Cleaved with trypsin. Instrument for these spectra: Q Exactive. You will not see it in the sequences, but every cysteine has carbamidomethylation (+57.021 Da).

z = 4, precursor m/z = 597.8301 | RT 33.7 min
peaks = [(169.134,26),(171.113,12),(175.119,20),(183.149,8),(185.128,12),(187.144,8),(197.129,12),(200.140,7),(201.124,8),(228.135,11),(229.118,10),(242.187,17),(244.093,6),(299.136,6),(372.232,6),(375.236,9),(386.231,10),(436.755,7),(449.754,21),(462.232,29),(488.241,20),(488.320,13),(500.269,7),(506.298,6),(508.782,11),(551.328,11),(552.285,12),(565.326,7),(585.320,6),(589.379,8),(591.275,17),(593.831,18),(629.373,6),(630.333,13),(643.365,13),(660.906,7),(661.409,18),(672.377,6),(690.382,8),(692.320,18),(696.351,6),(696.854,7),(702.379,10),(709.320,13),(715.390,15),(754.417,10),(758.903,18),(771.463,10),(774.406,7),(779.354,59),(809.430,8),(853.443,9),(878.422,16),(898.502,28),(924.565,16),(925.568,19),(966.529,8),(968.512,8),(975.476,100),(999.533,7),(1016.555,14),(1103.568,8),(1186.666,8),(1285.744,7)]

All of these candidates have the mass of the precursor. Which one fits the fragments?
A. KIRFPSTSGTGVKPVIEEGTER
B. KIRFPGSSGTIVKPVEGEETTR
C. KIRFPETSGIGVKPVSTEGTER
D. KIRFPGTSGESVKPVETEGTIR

C
Looking at matched b and y ions, we get 4 for A, 3 for B, 25 for C and 3 for D.

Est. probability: 0.99
Identified fragments: [(175.12, "y_1"), (462.23, "y_4"), (591.28, "y_5"), (692.32, "y_6"), (779.35, "y_7"), (878.42, "y_8"), (975.48, "y_9"), (488.24, "y_9^2"), (1103.57, "y_10"), (552.29, "y_10^2"), (630.33, "y_12^2"), (715.39, "y_14^2"), (758.90, "y_15^2"), (809.43, "y_16^2"), (242.19, "b_2"), (771.46, "b_6"), (386.23, "b_6^2"), (436.76, "b_7^2"), (1016.56, "b_9"), (508.78, "b_9^2"), (565.33, "b_10^2"), (1186.67, "b_11"), (593.83, "b_11^2"), (1285.74, "b_12"), (643.37, "b_12^2"), (754.42, "b_6-17"), (999.53, "b_9-17"), (500.27, "b_9-17^2"), (585.32, "b_11-17^2"), (169.13, "int(PV-28)"), (171.11, "int(GI)"), (197.13, "int(PV)"), (228.14, "int(GIG)")]